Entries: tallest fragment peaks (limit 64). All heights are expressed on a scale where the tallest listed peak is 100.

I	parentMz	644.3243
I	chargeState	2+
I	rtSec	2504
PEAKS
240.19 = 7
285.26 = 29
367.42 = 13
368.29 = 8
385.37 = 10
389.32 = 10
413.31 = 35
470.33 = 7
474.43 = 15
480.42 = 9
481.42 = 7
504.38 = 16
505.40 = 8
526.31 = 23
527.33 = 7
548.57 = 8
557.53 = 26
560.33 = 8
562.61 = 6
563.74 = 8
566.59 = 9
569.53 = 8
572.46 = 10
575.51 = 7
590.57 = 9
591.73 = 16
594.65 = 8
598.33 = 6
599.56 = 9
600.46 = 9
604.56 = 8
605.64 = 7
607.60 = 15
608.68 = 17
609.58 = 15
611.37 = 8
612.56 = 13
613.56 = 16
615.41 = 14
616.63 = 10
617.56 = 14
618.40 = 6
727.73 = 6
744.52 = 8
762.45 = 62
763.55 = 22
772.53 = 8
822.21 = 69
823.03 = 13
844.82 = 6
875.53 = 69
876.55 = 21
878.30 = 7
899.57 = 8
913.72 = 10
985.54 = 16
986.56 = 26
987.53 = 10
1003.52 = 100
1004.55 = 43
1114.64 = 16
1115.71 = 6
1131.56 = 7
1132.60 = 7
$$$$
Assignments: 285.26 -> b(2), 385.37 -> a(3), 389.32 -> y(3), 413.31 -> b(3), 504.38 -> y(4), 526.31 -> b(4), 527.33 -> b(4) isotope, 557.53 -> y(9)-H2O++, 566.59 -> y(9)++, 615.41 -> y(5)-H2O, 762.45 -> y(6), 763.55 -> y(6) isotope, 875.53 -> y(7), 876.55 -> y(7) isotope, 899.57 -> b(7), 985.54 -> y(8)-H2O, 986.56 -> y(8)-NH3, 987.53 -> y(8)-NH3 isotope, 1003.52 -> y(8), 1004.55 -> y(8) isotope, 1114.64 -> y(9)-NH3, 1115.71 -> y(9)-NH3 isotope, 1131.56 -> y(9)
Assignment: [+57.0215]-VQQIEEDLEK, probability 85%; something unlisted, probability 15%
PTMs: carbamidomethylation on the N-terminus; Chemical formula: C54H90N14O22; Calculated mass: 1286.6354 Da; Share of listed intensity explained: 57%; Backbone bonds with an ion: 6 of 9; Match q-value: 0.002; Species: Drosophila melanogaster; Precursor neutral mass: 1286.634 Da

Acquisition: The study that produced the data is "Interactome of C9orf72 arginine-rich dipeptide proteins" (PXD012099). Species: Drosophila melanogaster. The study identifies in vivo interaction partners of the toxic C9orf72 arginine-rich dipeptide repeat proteins (polyGR, polyPR) in adult Drosophila neurons. Tagged dipeptide proteins were expressed in adult neurons and purified by tandem affinity purification for LC-MS/MS, with polyGA as negative control and three independent replicates. Sample details: material: brain (adult neurons); genotype: elavGS-driven polyPR (90-100 repeats) with GSTAP tag; treatment: bait: polyPR; extract: tandem affinity purification (GSTAP). Protein cleavage by trypsin. Measured on LTQ Orbitrap Velos (CID). The fragment scans are low resolution (about ±0.5 m/z).